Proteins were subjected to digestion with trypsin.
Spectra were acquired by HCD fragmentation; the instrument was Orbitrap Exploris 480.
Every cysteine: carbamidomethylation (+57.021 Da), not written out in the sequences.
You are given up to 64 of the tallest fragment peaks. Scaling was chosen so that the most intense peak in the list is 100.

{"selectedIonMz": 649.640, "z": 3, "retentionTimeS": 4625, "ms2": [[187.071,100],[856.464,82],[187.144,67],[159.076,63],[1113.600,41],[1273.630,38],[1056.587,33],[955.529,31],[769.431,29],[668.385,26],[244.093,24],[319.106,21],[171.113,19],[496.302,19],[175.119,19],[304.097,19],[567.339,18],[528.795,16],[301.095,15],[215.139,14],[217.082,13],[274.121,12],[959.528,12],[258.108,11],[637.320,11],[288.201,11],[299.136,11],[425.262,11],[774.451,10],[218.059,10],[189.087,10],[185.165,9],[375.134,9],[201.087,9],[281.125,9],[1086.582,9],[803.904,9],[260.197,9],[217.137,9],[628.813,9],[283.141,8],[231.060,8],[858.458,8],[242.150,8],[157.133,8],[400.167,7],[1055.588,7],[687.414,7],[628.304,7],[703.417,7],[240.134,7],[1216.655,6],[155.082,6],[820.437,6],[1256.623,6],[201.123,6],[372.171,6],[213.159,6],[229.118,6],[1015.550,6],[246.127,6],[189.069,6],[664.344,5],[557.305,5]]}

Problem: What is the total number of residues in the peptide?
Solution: Length: 19 residues.

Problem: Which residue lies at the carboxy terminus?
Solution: R, that is, arginine.

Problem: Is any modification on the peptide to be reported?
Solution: Modifications to report: none.

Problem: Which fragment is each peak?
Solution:
m/z 159.076: a2
m/z 175.119: y1
m/z 187.071: b2
m/z 189.069: internal GM
m/z 189.087: internal ST
m/z 201.087: internal EA
m/z 201.123: internal TV
m/z 218.059: internal CG
m/z 244.093: internal ADG
m/z 246.127: internal IC-CO
m/z 258.108: b3
m/z 274.121: internal IC
m/z 288.201: y2
m/z 301.095: internal CGT-H2O
m/z 304.097: internal DGM
m/z 319.106: internal CGT
m/z 375.134: internal ADGM
m/z 425.262: y3
m/z 496.302: y4
m/z 528.795: y10^2
m/z 557.305: y11^2
m/z 567.339: y5
m/z 637.320: y12^2
m/z 668.385: y6
m/z 769.431: y7
m/z 856.464: y8
m/z 955.529: y9
m/z 1056.587: y10
m/z 1113.600: y11
m/z 1273.630: y12

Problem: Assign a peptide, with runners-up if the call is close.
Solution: GEADGMICGTVSTTAAHLR
Assignment confidence: almost certain, 99%